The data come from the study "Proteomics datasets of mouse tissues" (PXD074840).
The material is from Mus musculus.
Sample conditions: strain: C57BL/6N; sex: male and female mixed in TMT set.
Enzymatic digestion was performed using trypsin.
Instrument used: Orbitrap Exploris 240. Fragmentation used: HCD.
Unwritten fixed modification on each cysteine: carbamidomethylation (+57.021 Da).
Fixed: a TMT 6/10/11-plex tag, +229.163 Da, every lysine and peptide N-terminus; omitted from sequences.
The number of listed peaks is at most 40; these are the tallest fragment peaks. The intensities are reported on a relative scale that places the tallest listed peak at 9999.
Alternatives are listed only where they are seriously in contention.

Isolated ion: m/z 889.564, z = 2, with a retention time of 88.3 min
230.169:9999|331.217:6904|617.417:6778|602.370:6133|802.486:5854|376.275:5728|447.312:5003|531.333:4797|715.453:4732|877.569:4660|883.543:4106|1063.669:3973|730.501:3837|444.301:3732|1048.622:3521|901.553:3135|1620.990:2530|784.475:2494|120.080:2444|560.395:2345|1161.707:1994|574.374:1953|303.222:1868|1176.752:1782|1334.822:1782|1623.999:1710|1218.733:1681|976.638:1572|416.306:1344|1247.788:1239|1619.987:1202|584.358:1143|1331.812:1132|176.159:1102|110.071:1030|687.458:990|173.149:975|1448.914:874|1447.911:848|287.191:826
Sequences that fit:
1. TISALSVFLGLAK (0.99)
Modified residues: only the fixed ones
Matched intensity: 92%
Backbone bonds with an ion: 12 of 12
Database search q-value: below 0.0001
Protein: Long-chain fatty acid transport protein 5 (Slc27a5, Q4LDG0)
Residues: 183-195
Organism: Mus musculus
Measured neutral mass: 1777.113 Da
Ion assignments: 230.17 intact tag, 331.22 b1, 617.42 y4, 602.37 b4, 802.49 b6, 376.28 y1, 447.31 y2, 531.33 b3, 715.45 b5, 877.57 y6, 883.54 b7-H2O, 1063.67 y8, 730.50 y5, 444.30 b2, 1048.62 b8, 901.55 b7, 784.48 b6-H2O, 120.08 immonium F, 560.40 y3, 1161.71 b9, 574.37 a4, 303.22 a1, 1176.75 y9, 1334.82 y11, 1218.73 b10, 976.64 y7, 416.31 a2, 1247.79 y10, 584.36 b4-H2O, 1331.81 b11, 687.46 a5, 1448.91 y12 isotope, 1447.91 y12